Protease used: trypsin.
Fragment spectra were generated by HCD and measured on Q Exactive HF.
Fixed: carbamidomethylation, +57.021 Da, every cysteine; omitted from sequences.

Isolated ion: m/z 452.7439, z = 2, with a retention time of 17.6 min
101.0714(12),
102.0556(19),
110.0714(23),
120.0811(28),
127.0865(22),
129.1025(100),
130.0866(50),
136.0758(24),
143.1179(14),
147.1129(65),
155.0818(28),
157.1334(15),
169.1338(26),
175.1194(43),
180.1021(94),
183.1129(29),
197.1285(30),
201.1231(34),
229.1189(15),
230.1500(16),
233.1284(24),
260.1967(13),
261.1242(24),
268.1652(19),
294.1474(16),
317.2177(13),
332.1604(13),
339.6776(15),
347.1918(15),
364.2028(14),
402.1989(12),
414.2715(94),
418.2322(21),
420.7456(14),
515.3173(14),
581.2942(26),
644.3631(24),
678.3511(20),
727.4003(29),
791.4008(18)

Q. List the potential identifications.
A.
  LM(+15.99)ETPGLK, 99%

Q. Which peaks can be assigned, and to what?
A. 102.0556 Imm-E, 129.1025 y1-H2O, 130.0866 y1-NH3, 147.1129 y1, 197.1285 b2-CH4SO, 233.1284 a2, 260.1967 y2, 261.1242 b2, 268.1652 internal-PGL, 317.2177 y3, 414.2715 y4, 420.7456 precursor-CH4SO++, 515.3173 y5, 581.2942 b6-CH4SO, 644.3631 y6, 727.4003 y7-CH4SO, 791.4008 y7